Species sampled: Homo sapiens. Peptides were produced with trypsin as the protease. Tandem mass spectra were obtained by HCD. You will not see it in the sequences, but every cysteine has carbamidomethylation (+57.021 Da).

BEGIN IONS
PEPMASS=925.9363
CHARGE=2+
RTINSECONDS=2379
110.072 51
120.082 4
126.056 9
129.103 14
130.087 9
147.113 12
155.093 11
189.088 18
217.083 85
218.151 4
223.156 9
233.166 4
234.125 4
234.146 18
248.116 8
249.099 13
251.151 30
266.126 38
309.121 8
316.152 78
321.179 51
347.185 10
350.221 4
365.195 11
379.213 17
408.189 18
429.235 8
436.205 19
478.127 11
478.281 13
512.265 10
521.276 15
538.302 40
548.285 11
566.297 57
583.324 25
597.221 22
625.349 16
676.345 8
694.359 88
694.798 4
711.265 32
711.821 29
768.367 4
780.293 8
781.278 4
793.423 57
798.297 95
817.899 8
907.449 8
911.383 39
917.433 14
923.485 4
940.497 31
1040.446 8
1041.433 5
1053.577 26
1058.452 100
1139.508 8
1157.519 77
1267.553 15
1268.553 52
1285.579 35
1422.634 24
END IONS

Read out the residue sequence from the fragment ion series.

Precursor: m/z 925.9363; charge: 2+; neutral mass: 1849.858 Da.

Stepping through the y ions from the C-terminus, beginning from water plus a proton (19.018):
y1 147.113: +128.095 = K
y2 234.146: +87.033 = S
y3 321.179: +87.033 = S
y4 436.205: +115.026 = D
y6 711.265: +275.060 = a gap that fits C(+57.02) + D (order open)
y7 798.297: +87.032 = S
y8 911.383: +113.086 = L/I
y9 1058.452: +147.069 = F
y10 1157.519: +99.067 = V
y11 1285.579: +128.060 = Q
y12 1422.634: +137.055 = H
Delta mass, final y ion to intact peptide (MH+): 428.23 = a stretch of undetermined residues

The b series goes from the N-terminus, and its starting value is a proton (1.007):
b2 217.083: +216.076 = a gap that fits D + T, or E + S (order open)
b3 316.152: +99.069 = V
b4 429.235: +113.083 = L/I
b5 566.297: +137.062 = H
b6 694.359: +128.062 = Q
b7 793.423: +99.064 = V
b8 940.497: +147.074 = F
b9 1053.577: +113.080 = L/I

The steps fix {216.076}VLHQVFLS{275.060}DSSK, where a mass stands for residues that they leave open. Any L could be I.

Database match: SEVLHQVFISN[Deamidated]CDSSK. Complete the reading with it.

216.076: SE, 216.075 by calculation
275.060: N[Deamidated]C[Carbamidomethyl], 275.058 by calculation
The whole peptide comes to 1849.852 Da, against 1849.858 measured.

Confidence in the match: confident
Peak identities: 110.07 (H immonium), 120.08 (F immonium), 129.10 (y1-H2O), 130.09 (y1-NH3), 147.11 (y1), 189.09 (a2), 217.08 (b2), 223.16 (internal-LH-CO), 234.15 (y2), 251.15 (internal-LH), 266.13 (internal-HQ), 316.15 (b3), 321.18 (y3), 350.22 (internal-VLH), 365.20 (internal-HQV), 379.21 (internal-LHQ), 429.24 (b4), 436.21 (y4), 478.13 (internal-SN[Deamidated]CD), 478.28 (internal-VLHQ), 512.27 (internal-HQVF), 538.30 (a5), 548.29 (b5-H2O), 566.30 (b5), 676.35 (b6-H2O), 694.36 (b6), 711.27 (y6), 711.82 (y12^2), 768.37 (y13^2), 780.29 (y7-H2O), 781.28 (y7-NH3), 793.42 (b7), 798.30 (y7), 817.90 (y14^2), 911.38 (y8), 917.43 (prec-NH3^2), 940.50 (b8), 1040.45 (y9-H2O), 1041.43 (y9-NH3), 1053.58 (b9), 1058.45 (y9), 1139.51 (y10-H2O), 1157.52 (y10), 1268.55 (y11-NH3), 1285.58 (y11), 1422.63 (y12)